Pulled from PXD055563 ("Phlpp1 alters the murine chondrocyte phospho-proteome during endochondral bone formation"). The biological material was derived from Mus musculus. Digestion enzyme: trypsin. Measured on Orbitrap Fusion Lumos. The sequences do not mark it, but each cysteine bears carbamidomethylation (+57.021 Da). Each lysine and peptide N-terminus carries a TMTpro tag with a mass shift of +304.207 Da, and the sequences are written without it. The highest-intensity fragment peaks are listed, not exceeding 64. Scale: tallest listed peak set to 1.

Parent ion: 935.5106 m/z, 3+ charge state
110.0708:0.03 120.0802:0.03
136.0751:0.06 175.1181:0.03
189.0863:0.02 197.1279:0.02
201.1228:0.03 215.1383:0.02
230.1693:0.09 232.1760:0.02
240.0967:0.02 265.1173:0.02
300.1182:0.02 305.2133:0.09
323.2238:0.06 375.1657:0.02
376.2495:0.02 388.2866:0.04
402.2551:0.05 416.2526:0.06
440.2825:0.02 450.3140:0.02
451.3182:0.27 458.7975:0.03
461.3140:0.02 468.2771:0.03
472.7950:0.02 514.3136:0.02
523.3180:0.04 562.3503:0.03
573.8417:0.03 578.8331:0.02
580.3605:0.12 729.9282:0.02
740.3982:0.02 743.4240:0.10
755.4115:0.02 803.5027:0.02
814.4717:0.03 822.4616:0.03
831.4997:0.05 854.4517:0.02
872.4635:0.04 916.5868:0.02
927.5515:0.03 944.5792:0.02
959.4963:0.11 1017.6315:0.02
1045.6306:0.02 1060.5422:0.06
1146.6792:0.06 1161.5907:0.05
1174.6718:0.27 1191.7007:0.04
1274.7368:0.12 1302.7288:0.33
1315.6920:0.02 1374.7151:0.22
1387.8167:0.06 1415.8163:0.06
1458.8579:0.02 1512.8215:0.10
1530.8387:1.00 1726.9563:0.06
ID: RIQEITEQLDITTSEYEK
Probability correct: 99%
Other contenders: none close
Modified residues: only the fixed ones; Molecular formula: C110[13C]14H204N26[15N]4O42; Calculated monoisotopic mass: 2803.5100 Da; Bond coverage: 15 of 17; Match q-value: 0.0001; Protein: 60 kDa heat shock protein, mitochondrial (Hspd1, P63038); Position in protein: 370-387; Measured neutral mass: 2803.510 Da
Annotation:
m/z 451.3182: y1
m/z 580.3605: y2
m/z 743.4240: y3
m/z 872.4635: y4
m/z 959.4963: y5
m/z 1060.5422: y6
m/z 1161.5907: y7
m/z 461.3140: b1
m/z 831.4997: b4
m/z 416.2526: b4++
m/z 944.5792: b5
m/z 472.7950: b5++
m/z 1045.6306: b6
m/z 523.3180: b6++
m/z 1174.6718: b7
m/z 1302.7288: b8
m/z 1415.8163: b9
m/z 1530.8387: b10
m/z 822.4616: b11++
m/z 562.3503: y2-H2O
m/z 854.4517: y4-H2O
m/z 814.4717: b4-NH3
m/z 927.5515: b5-NH3
m/z 514.3136: b6-H2O++
m/z 578.8331: b7-H2O++
m/z 1512.8215: b10-H2O
m/z 1726.9563: b12-H2O
m/z 803.5027: a4
m/z 916.5868: a5
m/z 1017.6315: a6
m/z 1146.6792: a7
m/z 1274.7368: a8
m/z 1387.8167: a9
m/z 189.0863: int TS
m/z 197.1279: int IT-H2O
m/z 215.1383: int IT
m/z 136.0751: imm(Y)
m/z 305.2133: tag ion